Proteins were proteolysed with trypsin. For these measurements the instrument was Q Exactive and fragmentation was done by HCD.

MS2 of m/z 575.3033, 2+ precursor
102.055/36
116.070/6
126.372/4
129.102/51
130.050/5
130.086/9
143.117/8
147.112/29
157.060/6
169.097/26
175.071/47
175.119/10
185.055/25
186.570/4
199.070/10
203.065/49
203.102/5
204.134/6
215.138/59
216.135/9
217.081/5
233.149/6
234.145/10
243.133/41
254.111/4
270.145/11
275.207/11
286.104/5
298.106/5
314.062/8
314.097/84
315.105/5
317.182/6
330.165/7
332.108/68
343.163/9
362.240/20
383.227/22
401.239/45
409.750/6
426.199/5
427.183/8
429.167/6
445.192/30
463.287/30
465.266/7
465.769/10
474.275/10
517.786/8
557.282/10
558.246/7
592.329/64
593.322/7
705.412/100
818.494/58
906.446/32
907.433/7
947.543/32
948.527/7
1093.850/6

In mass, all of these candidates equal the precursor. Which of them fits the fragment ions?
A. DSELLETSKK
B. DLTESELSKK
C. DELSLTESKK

Answer: A
Matched b and y fragment ions: 14 for A, 5 for B and 7 for C.

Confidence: secure
Identified fragments:
m/z 705.412: y6
m/z 314.097: b3-18
m/z 332.108: b3
m/z 592.329: y5
m/z 215.138: internal EL-28
m/z 818.494: y7
m/z 129.102: y1-18
m/z 203.065: b2
m/z 175.071: a2
m/z 401.239: y7-17^2+
m/z 243.133: internal EL
m/z 102.055: Imm-E
m/z 947.543: y8
m/z 445.192: b4
m/z 463.287: y4
m/z 147.112: y1
m/z 185.055: b2-18
m/z 362.240: y3
m/z 275.207: y2
m/z 199.070: internal SE-18
m/z 474.275: y8^2+
m/z 216.135: internal SK
m/z 130.086: y1-17
m/z 427.183: b4-18
m/z 517.786: y9^2+
m/z 330.165: internal SEL
m/z 465.266: y8-18^2+
m/z 317.182: internal TSK
m/z 409.750: y7^2+
m/z 217.081: internal SE